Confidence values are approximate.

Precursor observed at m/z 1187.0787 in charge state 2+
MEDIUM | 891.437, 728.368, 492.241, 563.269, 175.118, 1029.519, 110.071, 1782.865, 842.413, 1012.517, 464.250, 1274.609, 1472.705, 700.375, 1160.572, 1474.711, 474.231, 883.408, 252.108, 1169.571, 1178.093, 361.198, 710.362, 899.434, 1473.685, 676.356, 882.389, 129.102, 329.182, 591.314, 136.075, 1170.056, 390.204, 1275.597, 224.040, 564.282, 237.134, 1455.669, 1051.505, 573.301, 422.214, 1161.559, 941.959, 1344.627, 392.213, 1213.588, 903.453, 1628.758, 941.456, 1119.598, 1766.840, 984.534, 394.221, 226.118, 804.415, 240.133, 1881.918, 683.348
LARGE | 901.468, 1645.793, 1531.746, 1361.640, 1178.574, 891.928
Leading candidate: TGLGYVHNGLSNMQPQIAMWR (99%)
Mods: none; Formula: C104H161N31O29S2; Theoretical neutral mass: 2372.1518 Da; Precursor error: -3.8 ppm; Matched intensity: 81%; Bonds covered: 18 of 20; Order not fixed by the main ion series: T1-L3
What each peak is:
175.118  y1
361.198  y2
563.269  y4
676.356  y5
804.415  y6
901.468  y7
1029.519  y8
1160.572  y9
1274.609  y10
1361.640  y11
1474.711  y12
1531.746  y13
1645.793  y14
1782.865  y15
891.928  y15++
1051.505  y18++
329.182  b4
492.241  b5
591.314  b6
728.368  b7
842.413  b8
899.434  b9
1012.517  b10
1213.588  b12
1344.627  b13
1472.705  b14
1881.918  b18
941.456  b18++
1628.758  y14-NH3
883.408  y15-NH3++
474.231  b5-H2O
573.301  b6-H2O
710.362  b7-H2O
1455.669  b14-NH3
464.250  a5
700.375  a7
1178.574  precursor-NH3++
226.118  internal QP
237.134  internal VH
252.108  internal HN
422.214  internal HNGL
110.071  immonium H
136.075  immonium Y
941.959  b18++ 13C

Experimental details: Protein cleavage by trypsin. Note that the instrument was Q Exactive HF.